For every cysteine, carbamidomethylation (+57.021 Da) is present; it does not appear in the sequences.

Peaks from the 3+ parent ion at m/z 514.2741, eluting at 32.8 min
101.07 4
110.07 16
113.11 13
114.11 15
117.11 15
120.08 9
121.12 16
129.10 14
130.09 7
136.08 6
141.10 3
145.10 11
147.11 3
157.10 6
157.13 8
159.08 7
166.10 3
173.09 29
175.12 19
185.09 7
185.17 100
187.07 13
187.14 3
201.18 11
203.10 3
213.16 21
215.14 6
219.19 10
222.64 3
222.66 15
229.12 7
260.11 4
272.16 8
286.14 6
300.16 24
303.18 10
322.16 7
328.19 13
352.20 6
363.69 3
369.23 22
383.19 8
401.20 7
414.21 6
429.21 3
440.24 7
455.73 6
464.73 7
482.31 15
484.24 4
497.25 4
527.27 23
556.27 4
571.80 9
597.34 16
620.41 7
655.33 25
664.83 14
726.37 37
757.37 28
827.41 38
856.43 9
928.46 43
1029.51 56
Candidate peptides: {"IVDAITTTAQSHQR": 0.99}
Chemical formula: C64H109N21O23 | Monoisotopic mass: 1539.8005 Da | Precursor mass error: -0.0 ppm | Share of listed intensity explained: 65% | Bond coverage: 12 of 13 | Observed mass: 1539.800 Da | Residues whose order the peaks leave open: I1-V2
Fragment assignments:
185.17: a2
1029.51: y9
928.46: y8
827.41: y7
726.37: y6
173.09: internal TA
655.33: y5
300.16: internal DAI
527.27: y4
213.16: b2
175.12: y1
110.07: imm(H)
664.83: y12++
187.07: internal DA
328.19: b3
145.10: internal TA-CO
303.18: y2
571.80: y10++
159.08: internal DA-CO
185.09: internal TT-H2O
401.20: internal DAIT
440.24: y3
464.73: y8++
215.14: internal IT
414.21: y7++
455.73: y8-H2O++
286.14: internal VDA
101.07: imm(Q)
203.10: internal TT
363.69: y6++
187.14: internal IT-CO

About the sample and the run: The sample was sourced from Homo sapiens. The sample: material: kidney tissue; method: LC-MS/MS, Q Exactive HF. The experiment used HCD for fragmentation.